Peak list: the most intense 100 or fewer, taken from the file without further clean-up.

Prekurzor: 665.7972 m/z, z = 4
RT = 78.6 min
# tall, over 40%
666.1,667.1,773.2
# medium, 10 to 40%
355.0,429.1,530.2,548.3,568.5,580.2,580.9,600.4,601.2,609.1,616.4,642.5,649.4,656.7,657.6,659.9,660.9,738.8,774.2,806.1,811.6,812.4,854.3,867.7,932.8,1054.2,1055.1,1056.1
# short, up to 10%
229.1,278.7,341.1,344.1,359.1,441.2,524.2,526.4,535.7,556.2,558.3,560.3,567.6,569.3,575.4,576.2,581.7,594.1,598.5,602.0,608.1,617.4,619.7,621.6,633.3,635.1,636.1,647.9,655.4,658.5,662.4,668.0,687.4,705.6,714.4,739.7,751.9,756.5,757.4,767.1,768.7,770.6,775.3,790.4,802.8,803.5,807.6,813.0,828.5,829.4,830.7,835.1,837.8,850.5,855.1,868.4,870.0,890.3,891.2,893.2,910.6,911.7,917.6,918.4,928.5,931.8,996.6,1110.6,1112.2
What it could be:
  IDDPIDEEEEFEELKGSEPHM(+15.99)R (prob. 99%)
Error: +0.1 ppm
Matched intensity: 23%
Bonds covered: 10 of 21
Taxon: Homo sapiens
Peak labels: y19+++ = 773.2 | y20+++ = 811.6 | y10++ = 600.4 | y17++ = 1054.2 | y14++ = 867.7 | y12++ = 738.8 | y16++ = 996.6 | y7 = 829.4 | y18++ = 1110.6 | y13+++ or y9++ = 535.7 | y4 = 556.2 | b3 = 344.1 | b2 = 229.1

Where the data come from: Organism(s): Homo sapiens. Sample conditions: strain: HEK293 Flp-In T-REx; material: centrosome-nucleus complexes; extract: streptavidin pull-down (BioID). Protease: trypsin. Data were collected with CID fragmentation on Orbitrap Fusion. Fragments were measured at unit resolution, so match them within 0.5 m/z.